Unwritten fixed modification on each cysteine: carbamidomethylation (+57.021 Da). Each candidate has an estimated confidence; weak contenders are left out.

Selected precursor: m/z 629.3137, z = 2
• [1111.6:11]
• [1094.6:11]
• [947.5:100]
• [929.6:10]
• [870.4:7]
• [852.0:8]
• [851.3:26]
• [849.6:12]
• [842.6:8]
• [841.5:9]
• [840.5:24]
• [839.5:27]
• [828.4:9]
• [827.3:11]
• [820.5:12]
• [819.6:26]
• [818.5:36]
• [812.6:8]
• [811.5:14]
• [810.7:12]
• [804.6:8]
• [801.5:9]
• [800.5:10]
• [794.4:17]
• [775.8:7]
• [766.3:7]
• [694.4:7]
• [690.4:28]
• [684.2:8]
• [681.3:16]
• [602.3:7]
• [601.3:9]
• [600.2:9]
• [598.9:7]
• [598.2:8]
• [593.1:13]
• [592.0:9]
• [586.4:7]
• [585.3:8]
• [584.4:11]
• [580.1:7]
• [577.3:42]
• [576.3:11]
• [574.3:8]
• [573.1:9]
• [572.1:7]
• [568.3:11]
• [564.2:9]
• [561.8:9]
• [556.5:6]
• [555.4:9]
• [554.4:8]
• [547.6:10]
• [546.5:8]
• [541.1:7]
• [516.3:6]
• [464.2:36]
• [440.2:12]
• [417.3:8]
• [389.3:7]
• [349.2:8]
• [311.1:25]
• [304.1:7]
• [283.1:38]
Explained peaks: y(3) +AMK 349.2, y(4) +D 464.2, y(5) +I 577.3, y(6) +L 690.4, y(7) +Q 818.5, y(8) +E 947.5, y(9) +F 1094.6, b(2) +YF 311.1, b(3) +E 440.2, b(4) +Q 568.3, b(5) +L 681.3, b(6) +I 794.4, b(9) +DAM 1111.6, a(2) 283.1, a(6) 766.3
Top candidate: YFEQLIDAMK 99%
Elemental formula: C58H88N12O17S
Intensity explained: 45%
Backbone bonds with an ion: 8 of 9
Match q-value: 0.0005
Order not fixed by the main ion series: A8-M9

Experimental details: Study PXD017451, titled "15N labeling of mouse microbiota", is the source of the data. Recorded for this sample: organism: Mus musculus gut microbiota; material: stool; treatment: 15N-labelled diet; mixture: labelled sample plus unlabelled day 0 reference. Digestion protease: trypsin. Fragmentation: CID; instrument: LTQ Orbitrap Elite. The fragment scans are low resolution (about ±0.5 m/z).